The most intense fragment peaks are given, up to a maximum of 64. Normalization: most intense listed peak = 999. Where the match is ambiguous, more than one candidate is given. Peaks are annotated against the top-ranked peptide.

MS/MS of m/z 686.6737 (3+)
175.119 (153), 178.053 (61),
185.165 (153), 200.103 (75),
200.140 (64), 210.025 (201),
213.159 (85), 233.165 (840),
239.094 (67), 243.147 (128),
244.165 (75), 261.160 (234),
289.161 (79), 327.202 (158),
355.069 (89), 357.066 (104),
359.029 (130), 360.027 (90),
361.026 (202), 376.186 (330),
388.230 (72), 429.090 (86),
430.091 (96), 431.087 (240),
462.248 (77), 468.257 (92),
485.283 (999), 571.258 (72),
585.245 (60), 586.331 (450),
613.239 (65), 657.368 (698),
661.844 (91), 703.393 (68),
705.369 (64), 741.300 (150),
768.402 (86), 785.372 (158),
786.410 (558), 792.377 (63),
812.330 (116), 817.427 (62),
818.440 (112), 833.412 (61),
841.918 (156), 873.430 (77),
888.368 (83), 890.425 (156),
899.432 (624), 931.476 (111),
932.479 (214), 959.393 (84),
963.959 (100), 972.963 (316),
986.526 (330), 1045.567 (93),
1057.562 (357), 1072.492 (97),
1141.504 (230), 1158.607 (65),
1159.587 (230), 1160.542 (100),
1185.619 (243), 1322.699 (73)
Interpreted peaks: y1 (175.12) | int. QA (200.10) | a2 (233.17) | y4(2+) (243.15) | b2 (261.16) | y2 (289.16) | b3 (376.19) | y3 (388.23) | y4-NH3 (468.26) | y4 (485.28) | b10-H2O(2+) (571.26) | y5 (586.33) | y6 (657.37) | y12(2+) (661.84) | y7-H2O (768.40) | y14(2+) (785.37) | y7 (786.41) | y15-NH3(2+) (833.41) | y15(2+) (841.92) | y16-H2O(2+) (890.43) | y16(2+) (899.43) | y17-H2O(2+) (963.96) | y17(2+) (972.96) | y9 (986.53) | y10 (1057.56) | b9 (1072.49) | b10-H2O (1141.50) | y11 (1185.62)
Sequences that fit:
- IFDLC[+57.0215]SHQASLEATPVNR: 99%
Error: -0.4 ppm
Bond coverage: 15 of 17
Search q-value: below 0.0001
Species: Pseudomonas aeruginosa

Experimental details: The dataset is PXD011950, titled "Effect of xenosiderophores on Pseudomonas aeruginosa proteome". This one is from Pseudomonas aeruginosa PAO1. Recorded for this sample: strain: PAO1; material: cell lysate; medium: iron-starvation medium. Digest: trypsin. Mass spectrometer used: Q Exactive.